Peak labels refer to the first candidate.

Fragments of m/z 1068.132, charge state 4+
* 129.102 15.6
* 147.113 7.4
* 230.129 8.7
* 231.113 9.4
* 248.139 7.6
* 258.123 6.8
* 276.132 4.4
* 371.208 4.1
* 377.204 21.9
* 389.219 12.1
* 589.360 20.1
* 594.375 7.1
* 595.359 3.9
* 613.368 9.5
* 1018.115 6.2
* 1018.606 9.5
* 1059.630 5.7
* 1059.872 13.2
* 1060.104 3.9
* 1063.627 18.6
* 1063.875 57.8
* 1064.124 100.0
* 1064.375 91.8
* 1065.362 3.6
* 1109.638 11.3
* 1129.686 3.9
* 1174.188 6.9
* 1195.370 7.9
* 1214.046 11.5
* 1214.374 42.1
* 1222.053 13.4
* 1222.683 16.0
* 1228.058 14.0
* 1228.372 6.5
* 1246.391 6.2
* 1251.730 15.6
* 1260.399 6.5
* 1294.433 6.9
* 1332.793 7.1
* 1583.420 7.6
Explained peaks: 147.113: y1, 377.204: y3, 589.360: y5, 1109.638: y20++, 1214.046: y33+++, 1251.730: y34+++, 1294.433: y35+++, 276.132: b2, 389.219: b3, 1059.630: b29+++, 129.102: y1-H2O, 230.129: y4-NH3++, 258.123: b2-H2O, 371.208: b3-H2O, 613.368: b5-NH3, 1018.115: b18-NH3++, 248.139: a2, 1063.627: prec-H2O++++, 1063.875: prec-NH3++++, 1064.124: prec-NH3++++ iso1, 1064.375: prec-NH3++++ iso2, 1214.374: y33+++ iso1
Potential peptides:
- QFLKLGGLQVLRTLVQEKGTEVLAVRVVTLLYDLVTEK, probability 60%
Measured neutral mass: 4268.499 Da

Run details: The sample originates from Homo sapiens. Digestion enzyme: trypsin. Fragmented by HCD.